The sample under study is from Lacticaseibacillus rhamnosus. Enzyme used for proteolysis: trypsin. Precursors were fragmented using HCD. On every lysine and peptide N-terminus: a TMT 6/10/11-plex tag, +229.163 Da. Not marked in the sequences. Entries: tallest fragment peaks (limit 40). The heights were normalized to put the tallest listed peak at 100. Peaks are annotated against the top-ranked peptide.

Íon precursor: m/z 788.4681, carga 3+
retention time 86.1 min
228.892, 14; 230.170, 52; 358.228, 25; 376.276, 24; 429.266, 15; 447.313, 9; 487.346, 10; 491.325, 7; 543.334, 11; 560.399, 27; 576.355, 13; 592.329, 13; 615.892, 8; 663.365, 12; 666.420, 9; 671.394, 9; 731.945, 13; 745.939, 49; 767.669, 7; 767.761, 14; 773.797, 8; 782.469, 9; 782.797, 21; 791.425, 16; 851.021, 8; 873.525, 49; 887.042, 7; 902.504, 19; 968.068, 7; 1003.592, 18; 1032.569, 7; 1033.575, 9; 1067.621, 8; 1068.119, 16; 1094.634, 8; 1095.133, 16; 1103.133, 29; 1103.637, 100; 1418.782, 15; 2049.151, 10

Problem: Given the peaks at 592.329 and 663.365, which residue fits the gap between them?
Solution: For a gap of 71.036, the match is alanine (A), with residue mass 71.037.

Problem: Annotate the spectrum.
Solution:
376.28 y1
447.31 y2
560.40 y3
873.53 y6
615.89 y7^2
666.42 y8^2
851.02 y11^2
968.07 y13^2
1003.59 y14^2
358.23 b1
429.27 b2
592.33 b3
663.37 b4
791.43 b5
1032.57 b7
745.94 b9^2
902.50 b12^2
782.47 precursor-H2O^3
782.80 precursor-NH3^3
230.17 whole tag

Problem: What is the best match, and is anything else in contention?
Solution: QAYAQLQTKPTDLAK
P(correct): 99%
Probable co-eluting peptide: EALQLTDAEK/2 at m/z 788.45, with b3 543.33, y3 576.36, b4 671.39, y7 1033.58